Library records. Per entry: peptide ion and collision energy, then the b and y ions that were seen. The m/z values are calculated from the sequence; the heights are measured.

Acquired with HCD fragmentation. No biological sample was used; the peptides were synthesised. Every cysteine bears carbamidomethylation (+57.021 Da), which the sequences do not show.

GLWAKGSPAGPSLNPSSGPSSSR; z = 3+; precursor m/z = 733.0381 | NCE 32
171.11 6 (b_2) / 175.12 8 (y_1) / 357.19 11 (b_3) / 428.23 5 (b_4)
431.21 26 (y_9²⁺) / 533.27 9 (y_5) / 555.29 5 (b_12²⁺) / 590.29 11 (y_6)
677.32 19 (y_7) / 700.38 14 (b_7) / 700.84 7 (y_15²⁺) / 764.35 17 (y_8)
861.41 100 (y_9) / 868.47 10 (b_9) / 925.49 15 (b_10) / 975.45 23 (y_10)
1109.57 5 (b_12) / 1336.70 9 (b_14)

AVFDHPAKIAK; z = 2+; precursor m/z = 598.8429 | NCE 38
147.11 51 (y_1) / 171.11 43 (b_2) / 218.15 56 (y_2) / 314.21 3 (y_6²⁺)
331.23 24 (y_3) / 382.74 13 (y_7²⁺) / 433.21 5 (b_4) / 440.26 4 (y_8²⁺)
459.33 15 (y_4) / 513.79 13 (y_9²⁺) / 530.37 10 (y_5) / 570.27 32 (b_5)
627.42 100 (y_6) / 667.32 6 (b_6) / 738.36 9 (b_7) / 764.48 21 (y_7)
866.45 21 (b_8) / 879.50 10 (y_8) / 979.54 5 (b_9) / 1026.57 16 (y_9)
1050.57 6 (b_10)

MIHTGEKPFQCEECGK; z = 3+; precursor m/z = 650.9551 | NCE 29
147.11 7 (y_1) / 204.13 10 (y_2) / 245.13 8 (b_2) / 364.16 15 (y_3)
382.19 31 (b_3) / 399.20 3 (b_7²⁺) / 447.73 2 (b_8²⁺) / 483.24 9 (b_4)
493.21 5 (y_4) / 521.26 4 (b_9²⁺) / 540.26 2 (b_5) / 577.73 19 (y_9²⁺)
622.25 7 (y_5) / 641.78 12 (y_10²⁺) / 669.30 6 (b_6) / 706.30 5 (y_11²⁺)
729.83 3 (b_12²⁺) / 734.81 40 (y_12²⁺) / 782.28 24 (y_6) / 785.34 100 (y_13²⁺)
794.35 6 (b_13²⁺) / 797.40 8 (b_7) / 853.87 63 (y_14²⁺) / 1057.41 7 (y_8)
1154.46 37 (y_9) / 1282.56 2 (y_10)

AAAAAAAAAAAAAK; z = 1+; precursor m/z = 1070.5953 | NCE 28
356.19 19 (b_5) / 360.22 13 (y_4) / 427.23 40 (b_6) / 431.26 18 (y_5)
498.27 61 (b_7) / 502.30 19 (y_6) / 569.30 86 (b_8) / 573.34 19 (y_7)
640.34 100 (b_9) / 644.37 11 (y_8) / 711.38 92 (b_10) / 782.42 59 (b_11)
853.45 39 (b_12) / 924.49 12 (b_13)

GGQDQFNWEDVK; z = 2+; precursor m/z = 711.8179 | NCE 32
115.05 44 (b_2) / 147.11 69 (y_1) / 243.11 53 (b_3) / 246.18 100 (y_2)
358.14 52 (b_4) / 361.21 68 (y_3) / 395.69 1 (y_6²⁺) / 486.19 10 (b_5)
490.25 62 (y_4) / 533.25 1 (y_8²⁺) / 633.26 7 (b_6) / 654.80 1 (y_10²⁺)
676.33 61 (y_5) / 747.31 2 (b_7) / 790.37 68 (y_6) / 933.38 2 (b_8)
937.44 82 (y_7) / 1062.43 1 (b_9) / 1065.50 20 (y_8) / 1177.45 1 (b_10)
1180.53 44 (y_9) / 1276.52 1 (b_11)

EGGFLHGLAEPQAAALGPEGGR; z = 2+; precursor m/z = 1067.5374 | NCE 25
175.12 8 (y_1) / 232.14 3 (y_2) / 289.16 14 (y_3) / 391.16 10 (b_4)
504.25 4 (b_5) / 515.26 12 (y_5) / 572.28 36 (y_6) / 641.30 57 (b_6)
685.36 15 (y_7) / 698.33 20 (b_7) / 756.40 16 (y_8) / 811.41 34 (b_8)
815.92 52 (y_17²⁺) / 827.44 12 (y_9) / 872.46 16 (y_18²⁺) / 882.45 28 (b_9)
898.47 6 (y_10) / 945.99 5 (y_19²⁺) / 974.51 6 (y_20²⁺) / 1003.02 11 (y_21²⁺)
1011.49 66 (b_10) / 1123.59 100 (y_12) / 1236.60 5 (b_12) / 1252.63 25 (y_13)
1307.64 5 (b_13) / 1323.67 33 (y_14) / 1378.68 8 (b_14) / 1436.75 14 (y_15)
1449.71 5 (b_15) / 1493.77 51 (y_16) / 1562.80 9 (b_16) / 1630.83 9 (y_17)

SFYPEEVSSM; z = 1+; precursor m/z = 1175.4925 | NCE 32
150.06 8 (y_1) / 235.11 44 (b_2) / 237.09 10 (y_2) / 324.12 13 (y_3)
398.17 23 (b_3) / 552.23 6 (y_5) / 624.27 9 (b_5) / 753.31 29 (b_6)
778.33 100 (y_7) / 852.38 16 (b_7) / 941.39 22 (y_8)

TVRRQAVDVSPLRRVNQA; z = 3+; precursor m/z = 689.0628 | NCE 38
201.12 5 (b_2) / 357.22 6 (b_3) / 463.76 50 (b_8²⁺) / 477.29 4 (y_8²⁺)
520.80 3 (y_9²⁺) / 556.81 5 (b_10²⁺) / 570.34 100 (y_10²⁺) / 587.33 4 (y_5)
661.88 3 (b_12²⁺) / 677.38 13 (y_12²⁺) / 776.93 4 (y_14²⁺) / 854.98 7 (y_15²⁺)
926.52 13 (b_8) / 1139.66 5 (y_10)

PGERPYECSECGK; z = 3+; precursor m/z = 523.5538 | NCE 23
147.11 4 (y_1) / 155.08 5 (b_2) / 204.13 3 (y_2) / 350.67 5 (b_6²⁺)
364.16 7 (y_3) / 370.64 8 (y_6²⁺) / 415.20 27 (b_7²⁺) / 440.23 4 (b_4)
493.21 14 (y_4) / 495.21 21 (b_8²⁺) / 580.24 10 (y_5) / 603.25 10 (b_10²⁺)
643.27 9 (y_10²⁺) / 707.79 24 (y_11²⁺) / 736.30 100 (y_12²⁺) / 740.27 10 (y_6)